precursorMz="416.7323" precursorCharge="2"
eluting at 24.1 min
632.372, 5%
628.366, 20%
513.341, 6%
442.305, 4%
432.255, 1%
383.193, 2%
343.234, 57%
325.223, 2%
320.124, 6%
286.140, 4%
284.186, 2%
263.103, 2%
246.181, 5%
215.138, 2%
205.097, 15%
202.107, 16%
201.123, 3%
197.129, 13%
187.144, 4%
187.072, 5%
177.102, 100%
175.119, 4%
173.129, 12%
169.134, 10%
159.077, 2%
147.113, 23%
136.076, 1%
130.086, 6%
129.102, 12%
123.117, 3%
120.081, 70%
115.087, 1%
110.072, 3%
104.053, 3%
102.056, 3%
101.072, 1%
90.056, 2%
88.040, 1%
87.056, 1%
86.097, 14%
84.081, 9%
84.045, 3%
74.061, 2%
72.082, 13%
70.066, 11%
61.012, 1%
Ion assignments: y1 (147.113) | y2 (246.181) | y3 (343.234) | y4 (442.305) | y5 (513.341) | y6 (628.366) | b2 (205.097) | b3 (320.124) | y1-H2O (129.102) | y1-NH3 (130.086) | y3-H2O (325.223) | a2 (177.102) | int DA-CO (159.077) | int VP-CO (169.134) | int DA (187.072) | int VP (197.129) | int FD (263.103) | int DAV (286.140) | int DAVP (383.193) | Imm-P (70.066) | Imm-V (72.082) | Imm-K-NH3 (84.081) | Imm-D (88.040) | Imm-F (120.081)
Possible identities:
* GFDAVPVK | 0.99
PTMs: none; Precursor mass error: +1.2 ppm; Share of listed intensity explained: 82%; Bonds covered: 6 of 7; Taxon: Myxococcus xanthus; Neutral mass: 831.450 Da; Stretches of unproven order: G1-F2

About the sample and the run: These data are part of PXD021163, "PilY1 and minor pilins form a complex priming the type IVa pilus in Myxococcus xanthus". The sample analysed here came from Myxococcus xanthus DK 1622. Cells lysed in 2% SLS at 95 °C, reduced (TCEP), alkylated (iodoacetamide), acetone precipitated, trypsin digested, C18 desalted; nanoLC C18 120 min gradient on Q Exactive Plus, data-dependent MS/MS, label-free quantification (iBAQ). The sample: strain: DK1622 derivative. The protein sample was treated with trypsin for digestion.